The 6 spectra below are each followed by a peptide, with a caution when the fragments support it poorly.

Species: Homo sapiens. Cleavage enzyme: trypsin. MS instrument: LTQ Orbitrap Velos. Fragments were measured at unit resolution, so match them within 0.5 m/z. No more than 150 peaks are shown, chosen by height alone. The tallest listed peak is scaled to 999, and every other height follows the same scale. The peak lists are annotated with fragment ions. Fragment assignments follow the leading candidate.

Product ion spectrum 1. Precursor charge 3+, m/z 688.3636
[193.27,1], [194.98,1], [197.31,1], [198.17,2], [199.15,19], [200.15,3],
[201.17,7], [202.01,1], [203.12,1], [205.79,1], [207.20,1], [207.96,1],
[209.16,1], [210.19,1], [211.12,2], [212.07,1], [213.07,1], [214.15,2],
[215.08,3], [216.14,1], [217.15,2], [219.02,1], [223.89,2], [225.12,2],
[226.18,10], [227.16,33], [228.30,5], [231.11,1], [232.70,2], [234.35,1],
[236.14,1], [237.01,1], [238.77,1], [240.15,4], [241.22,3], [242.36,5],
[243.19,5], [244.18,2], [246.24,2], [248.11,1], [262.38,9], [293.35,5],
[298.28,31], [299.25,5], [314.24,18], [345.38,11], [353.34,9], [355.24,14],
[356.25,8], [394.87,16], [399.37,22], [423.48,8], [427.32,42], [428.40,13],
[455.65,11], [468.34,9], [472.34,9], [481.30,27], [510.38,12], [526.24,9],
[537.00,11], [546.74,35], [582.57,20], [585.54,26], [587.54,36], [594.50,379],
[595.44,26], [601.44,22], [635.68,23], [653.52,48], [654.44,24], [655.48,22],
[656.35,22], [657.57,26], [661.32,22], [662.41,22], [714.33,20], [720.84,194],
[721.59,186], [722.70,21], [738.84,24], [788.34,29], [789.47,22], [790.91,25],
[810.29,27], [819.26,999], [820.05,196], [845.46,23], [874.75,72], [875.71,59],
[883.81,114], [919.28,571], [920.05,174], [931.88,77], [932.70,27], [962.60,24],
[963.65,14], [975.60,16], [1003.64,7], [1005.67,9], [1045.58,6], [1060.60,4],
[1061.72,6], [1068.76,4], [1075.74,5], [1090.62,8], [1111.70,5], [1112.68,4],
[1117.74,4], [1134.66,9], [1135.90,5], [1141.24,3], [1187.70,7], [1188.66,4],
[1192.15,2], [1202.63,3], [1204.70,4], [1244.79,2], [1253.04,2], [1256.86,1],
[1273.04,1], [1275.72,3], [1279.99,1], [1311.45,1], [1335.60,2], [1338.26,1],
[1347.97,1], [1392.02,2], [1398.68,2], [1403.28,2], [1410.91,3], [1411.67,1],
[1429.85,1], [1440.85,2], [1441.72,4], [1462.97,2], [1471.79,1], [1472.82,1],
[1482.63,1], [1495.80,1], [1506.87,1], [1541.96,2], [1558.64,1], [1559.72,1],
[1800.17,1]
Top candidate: not identified
Observed mass: 2062.069 Da

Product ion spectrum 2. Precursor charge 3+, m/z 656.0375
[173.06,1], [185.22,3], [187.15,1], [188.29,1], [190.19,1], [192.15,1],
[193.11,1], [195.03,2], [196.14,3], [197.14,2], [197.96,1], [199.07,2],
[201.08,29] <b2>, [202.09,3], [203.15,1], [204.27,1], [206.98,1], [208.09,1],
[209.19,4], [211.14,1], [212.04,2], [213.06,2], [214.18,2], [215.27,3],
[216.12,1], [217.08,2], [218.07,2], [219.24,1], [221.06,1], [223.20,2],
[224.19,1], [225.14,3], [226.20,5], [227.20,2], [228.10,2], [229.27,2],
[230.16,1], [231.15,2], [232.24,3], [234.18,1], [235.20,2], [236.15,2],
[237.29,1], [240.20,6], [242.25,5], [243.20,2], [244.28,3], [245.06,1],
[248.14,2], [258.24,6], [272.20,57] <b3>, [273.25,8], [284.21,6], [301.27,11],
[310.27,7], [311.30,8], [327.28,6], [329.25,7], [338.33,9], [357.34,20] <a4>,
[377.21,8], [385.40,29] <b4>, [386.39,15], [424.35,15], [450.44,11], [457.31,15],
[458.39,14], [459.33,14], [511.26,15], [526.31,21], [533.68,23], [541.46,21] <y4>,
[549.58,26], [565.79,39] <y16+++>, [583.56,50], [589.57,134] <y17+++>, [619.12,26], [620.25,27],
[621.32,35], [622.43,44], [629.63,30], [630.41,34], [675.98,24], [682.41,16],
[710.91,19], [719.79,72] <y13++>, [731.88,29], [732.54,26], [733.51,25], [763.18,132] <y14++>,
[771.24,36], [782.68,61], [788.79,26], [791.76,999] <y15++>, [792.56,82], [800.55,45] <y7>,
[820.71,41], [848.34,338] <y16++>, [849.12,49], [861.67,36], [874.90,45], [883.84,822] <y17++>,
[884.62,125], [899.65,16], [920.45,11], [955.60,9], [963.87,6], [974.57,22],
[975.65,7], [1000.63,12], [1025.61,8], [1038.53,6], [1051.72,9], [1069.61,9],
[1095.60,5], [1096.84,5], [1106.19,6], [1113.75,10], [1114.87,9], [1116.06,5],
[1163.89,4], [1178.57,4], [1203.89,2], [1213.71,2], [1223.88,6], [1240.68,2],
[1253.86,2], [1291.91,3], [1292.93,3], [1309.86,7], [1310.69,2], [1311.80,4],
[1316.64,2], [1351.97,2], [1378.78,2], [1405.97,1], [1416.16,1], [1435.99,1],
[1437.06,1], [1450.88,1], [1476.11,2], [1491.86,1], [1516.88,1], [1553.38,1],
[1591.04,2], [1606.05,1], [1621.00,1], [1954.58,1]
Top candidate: SIAIGSQPVLTVGTTH[+57.0215]ISK
How sure: 70%
Observed mass: 1965.091 Da

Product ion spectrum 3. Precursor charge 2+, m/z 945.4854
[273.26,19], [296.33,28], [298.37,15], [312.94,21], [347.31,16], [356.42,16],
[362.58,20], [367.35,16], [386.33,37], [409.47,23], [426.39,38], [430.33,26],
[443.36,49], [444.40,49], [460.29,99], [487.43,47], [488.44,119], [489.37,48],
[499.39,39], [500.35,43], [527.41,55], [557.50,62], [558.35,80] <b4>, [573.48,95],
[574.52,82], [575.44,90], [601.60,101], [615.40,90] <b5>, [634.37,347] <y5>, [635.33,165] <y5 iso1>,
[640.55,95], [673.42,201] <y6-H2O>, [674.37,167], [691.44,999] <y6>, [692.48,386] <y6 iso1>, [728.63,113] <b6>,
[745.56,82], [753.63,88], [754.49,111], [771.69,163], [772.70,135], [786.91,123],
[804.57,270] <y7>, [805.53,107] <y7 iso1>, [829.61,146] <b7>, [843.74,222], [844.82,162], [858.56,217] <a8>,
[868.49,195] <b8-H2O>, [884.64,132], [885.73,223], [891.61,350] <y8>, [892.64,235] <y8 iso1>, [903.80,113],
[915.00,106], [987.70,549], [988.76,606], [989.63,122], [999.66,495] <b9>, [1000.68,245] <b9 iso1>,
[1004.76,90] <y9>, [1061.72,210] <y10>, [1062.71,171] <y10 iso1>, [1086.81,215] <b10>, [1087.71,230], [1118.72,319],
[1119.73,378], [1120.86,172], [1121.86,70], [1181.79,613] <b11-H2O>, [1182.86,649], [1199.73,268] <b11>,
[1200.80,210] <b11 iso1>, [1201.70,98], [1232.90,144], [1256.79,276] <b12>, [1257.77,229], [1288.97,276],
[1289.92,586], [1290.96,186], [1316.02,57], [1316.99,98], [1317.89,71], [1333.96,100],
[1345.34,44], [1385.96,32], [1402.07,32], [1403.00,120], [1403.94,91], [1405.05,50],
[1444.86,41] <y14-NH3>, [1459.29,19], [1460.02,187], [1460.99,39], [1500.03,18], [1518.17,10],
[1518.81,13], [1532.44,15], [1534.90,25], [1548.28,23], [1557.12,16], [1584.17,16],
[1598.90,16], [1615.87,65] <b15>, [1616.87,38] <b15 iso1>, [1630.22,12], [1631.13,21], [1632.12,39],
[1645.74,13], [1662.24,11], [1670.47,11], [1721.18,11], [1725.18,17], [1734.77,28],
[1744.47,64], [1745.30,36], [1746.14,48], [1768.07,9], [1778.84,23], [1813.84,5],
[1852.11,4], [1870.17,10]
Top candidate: [+27.9949]-TWIEGLTGLSIGPDFQK
How sure: 90%
Mass error: -0.4 ppm
Share of listed intensity explained: 43%
Protein: Calponin-2 (CNN2, Q99439)
Observed mass: 1888.956 Da

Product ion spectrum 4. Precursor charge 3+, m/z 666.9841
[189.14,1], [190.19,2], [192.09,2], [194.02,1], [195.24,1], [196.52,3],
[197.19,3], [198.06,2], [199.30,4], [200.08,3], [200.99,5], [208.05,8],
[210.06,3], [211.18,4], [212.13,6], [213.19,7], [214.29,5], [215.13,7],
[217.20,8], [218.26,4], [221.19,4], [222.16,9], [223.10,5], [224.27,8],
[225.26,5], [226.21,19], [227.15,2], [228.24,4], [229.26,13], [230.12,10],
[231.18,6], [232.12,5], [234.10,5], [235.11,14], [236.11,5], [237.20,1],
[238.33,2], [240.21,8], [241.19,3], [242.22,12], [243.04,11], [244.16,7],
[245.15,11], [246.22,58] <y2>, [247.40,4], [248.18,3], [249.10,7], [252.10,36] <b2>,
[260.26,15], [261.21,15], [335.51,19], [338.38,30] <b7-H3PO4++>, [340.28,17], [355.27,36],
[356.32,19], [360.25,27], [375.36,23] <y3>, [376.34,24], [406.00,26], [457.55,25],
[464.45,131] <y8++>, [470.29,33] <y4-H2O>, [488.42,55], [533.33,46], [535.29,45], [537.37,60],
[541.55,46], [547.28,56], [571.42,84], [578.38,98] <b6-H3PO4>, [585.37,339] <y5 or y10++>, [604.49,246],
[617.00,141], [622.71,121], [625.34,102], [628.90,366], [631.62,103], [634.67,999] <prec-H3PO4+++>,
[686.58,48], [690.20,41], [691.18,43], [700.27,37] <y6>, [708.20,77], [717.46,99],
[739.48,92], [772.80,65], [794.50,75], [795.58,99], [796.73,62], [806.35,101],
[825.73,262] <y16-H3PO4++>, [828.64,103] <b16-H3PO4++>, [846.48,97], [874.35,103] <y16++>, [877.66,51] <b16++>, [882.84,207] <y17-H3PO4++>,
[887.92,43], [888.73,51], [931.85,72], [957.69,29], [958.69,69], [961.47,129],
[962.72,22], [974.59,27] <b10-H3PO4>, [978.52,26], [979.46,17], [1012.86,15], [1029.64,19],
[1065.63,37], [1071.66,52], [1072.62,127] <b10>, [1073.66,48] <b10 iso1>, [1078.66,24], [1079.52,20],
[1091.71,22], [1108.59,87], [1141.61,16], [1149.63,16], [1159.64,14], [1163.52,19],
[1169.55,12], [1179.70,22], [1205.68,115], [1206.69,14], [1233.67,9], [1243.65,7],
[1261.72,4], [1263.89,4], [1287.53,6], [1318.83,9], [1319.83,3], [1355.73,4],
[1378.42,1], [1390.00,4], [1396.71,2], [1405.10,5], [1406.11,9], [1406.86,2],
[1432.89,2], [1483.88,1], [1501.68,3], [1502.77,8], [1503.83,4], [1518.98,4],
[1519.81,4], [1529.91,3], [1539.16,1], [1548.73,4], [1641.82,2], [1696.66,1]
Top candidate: HNGSLS[+79.9663]PGLEARDPLEAR
How sure: 55%
Other contenders: HNGS[+79.9663]LSPGLEARDPLEAR 40%
The peaks do not settle the modification site.
Protein: 182 kDa tankyrase-1-binding protein (TNKS1BP1, Q9C0C2)
Observed mass: 1997.930 Da

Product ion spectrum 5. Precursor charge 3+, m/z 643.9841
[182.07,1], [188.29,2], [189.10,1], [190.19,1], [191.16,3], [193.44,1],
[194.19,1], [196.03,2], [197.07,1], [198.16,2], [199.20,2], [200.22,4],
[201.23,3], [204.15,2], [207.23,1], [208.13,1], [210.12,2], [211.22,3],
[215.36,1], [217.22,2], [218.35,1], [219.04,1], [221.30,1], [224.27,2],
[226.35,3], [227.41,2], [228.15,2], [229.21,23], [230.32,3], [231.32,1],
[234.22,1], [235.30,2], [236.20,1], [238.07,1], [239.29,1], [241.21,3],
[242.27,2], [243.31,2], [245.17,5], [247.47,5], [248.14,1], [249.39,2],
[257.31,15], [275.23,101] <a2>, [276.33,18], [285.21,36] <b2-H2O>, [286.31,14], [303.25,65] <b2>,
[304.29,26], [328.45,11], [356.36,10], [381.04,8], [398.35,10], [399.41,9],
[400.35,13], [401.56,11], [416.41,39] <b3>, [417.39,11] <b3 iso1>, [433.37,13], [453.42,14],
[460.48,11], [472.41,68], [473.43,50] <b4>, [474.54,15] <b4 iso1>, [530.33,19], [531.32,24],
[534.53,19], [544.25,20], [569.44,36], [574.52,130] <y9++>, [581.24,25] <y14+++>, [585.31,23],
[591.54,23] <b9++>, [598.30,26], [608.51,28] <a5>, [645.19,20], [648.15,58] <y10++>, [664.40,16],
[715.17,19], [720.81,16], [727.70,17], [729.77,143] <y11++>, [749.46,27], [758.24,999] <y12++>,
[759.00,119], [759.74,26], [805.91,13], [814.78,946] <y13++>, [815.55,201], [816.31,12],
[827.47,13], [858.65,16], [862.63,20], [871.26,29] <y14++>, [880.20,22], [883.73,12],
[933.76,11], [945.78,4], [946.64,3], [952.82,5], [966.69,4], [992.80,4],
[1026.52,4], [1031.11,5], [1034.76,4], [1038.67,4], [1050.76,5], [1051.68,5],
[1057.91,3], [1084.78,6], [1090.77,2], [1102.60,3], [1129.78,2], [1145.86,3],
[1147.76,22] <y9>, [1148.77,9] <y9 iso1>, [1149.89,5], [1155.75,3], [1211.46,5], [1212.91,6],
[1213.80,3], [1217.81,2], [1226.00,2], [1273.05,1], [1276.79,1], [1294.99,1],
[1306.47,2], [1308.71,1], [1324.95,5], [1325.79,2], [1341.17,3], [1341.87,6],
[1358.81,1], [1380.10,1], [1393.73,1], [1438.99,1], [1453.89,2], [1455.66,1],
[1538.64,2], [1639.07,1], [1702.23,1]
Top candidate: [+42.0106]-FLLGYFPWDSTKEER
How sure: 85%
Mass error: -0.2 ppm
Share of listed intensity explained: 69%
Protein: TBC1 domain family member 15 (TBC1D15, Q8TC07)
Observed mass: 1928.930 Da

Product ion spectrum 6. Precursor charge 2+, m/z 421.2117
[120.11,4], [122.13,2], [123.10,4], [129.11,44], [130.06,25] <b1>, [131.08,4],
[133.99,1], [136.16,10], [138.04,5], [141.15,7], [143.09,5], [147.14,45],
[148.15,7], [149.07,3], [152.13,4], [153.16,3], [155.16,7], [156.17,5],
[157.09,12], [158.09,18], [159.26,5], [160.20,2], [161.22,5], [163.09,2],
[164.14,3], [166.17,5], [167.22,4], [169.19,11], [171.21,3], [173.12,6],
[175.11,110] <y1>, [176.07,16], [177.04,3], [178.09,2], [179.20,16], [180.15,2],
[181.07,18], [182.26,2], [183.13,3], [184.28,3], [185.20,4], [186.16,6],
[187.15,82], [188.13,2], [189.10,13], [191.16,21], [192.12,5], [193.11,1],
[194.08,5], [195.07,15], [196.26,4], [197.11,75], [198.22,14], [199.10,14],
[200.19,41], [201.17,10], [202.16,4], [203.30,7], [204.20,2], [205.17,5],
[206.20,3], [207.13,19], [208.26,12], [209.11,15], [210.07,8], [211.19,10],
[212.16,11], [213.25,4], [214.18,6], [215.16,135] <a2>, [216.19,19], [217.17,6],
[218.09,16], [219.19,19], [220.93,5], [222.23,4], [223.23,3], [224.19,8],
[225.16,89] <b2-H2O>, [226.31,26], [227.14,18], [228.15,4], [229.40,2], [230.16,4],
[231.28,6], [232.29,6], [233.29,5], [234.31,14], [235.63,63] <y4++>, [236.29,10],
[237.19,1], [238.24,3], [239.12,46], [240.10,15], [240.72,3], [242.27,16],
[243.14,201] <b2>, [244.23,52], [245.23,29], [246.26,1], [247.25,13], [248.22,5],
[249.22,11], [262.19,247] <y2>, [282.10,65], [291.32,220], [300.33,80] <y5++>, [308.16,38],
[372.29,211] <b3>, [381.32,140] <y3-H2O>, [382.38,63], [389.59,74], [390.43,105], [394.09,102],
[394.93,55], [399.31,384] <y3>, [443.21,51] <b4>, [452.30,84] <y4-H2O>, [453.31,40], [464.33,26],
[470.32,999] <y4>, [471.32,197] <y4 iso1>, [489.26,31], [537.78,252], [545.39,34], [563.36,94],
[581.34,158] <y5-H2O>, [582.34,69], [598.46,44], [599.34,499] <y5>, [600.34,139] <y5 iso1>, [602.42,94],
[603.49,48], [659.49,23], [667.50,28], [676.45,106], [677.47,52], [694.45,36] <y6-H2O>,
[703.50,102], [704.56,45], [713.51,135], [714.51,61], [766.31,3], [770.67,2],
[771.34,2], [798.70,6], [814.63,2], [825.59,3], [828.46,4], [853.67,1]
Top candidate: [+27.9949]-TIEAHSR
How sure: 85%
Mass error: -0.2 ppm
Share of listed intensity explained: 55%
Protein: Dihydropyrimidinase-related protein 2 (DPYSL2, Q16555)
Observed mass: 840.409 Da